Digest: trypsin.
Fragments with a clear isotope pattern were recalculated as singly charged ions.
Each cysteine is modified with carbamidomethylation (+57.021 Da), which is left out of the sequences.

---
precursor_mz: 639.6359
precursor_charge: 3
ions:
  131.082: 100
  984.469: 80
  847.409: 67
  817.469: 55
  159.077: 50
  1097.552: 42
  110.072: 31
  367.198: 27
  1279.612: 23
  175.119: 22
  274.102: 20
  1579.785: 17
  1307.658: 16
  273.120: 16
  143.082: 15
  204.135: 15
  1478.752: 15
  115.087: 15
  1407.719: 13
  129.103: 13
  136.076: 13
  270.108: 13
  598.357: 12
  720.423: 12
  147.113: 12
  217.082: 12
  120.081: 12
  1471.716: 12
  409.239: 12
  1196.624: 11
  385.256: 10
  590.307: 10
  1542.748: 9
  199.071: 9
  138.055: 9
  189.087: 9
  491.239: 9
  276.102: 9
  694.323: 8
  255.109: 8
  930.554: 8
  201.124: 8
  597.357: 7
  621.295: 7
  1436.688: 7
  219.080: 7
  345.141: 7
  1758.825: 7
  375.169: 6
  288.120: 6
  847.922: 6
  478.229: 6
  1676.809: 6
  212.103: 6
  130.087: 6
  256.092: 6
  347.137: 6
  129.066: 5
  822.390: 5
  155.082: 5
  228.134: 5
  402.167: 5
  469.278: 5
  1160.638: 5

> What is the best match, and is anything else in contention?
{"SADTAM(+15.99)QVLHGAEVCGVR": "99%"}

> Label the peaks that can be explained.
imm. H = 110.072, int(GA) = 129.066, a2 = 131.082, b2 = 159.077, y1 = 175.119, int(DT-CO) = 189.087, int(DT-H2O) = 199.071, int(DT) = 217.082, int(AM(+15.99)) = 219.080, int(QV) = 228.134, b3-H2O = 256.092, int(ADT-H2O) = 270.108, b3 = 274.102, int(M(+15.99)Q) = 276.102, int(ADT) = 288.120, int(AM(+15.99)Q) = 347.137, int(M(+15.99)QV) = 375.169, y4 = 491.239, y5 = 590.307, y8 = 847.409, y9 = 984.469, y10 = 1097.552, y11 = 1196.624, y12-NH3 = 1307.658, y13-CH4SO = 1407.719, y13 = 1471.716, y14-CH4SO = 1478.752, y14 = 1542.748, y16 = 1758.825

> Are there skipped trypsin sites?
No missed cleavages.

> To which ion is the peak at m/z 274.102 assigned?
m/z 274.102, ion b3, the first 3 residues (SAD), charge 1+.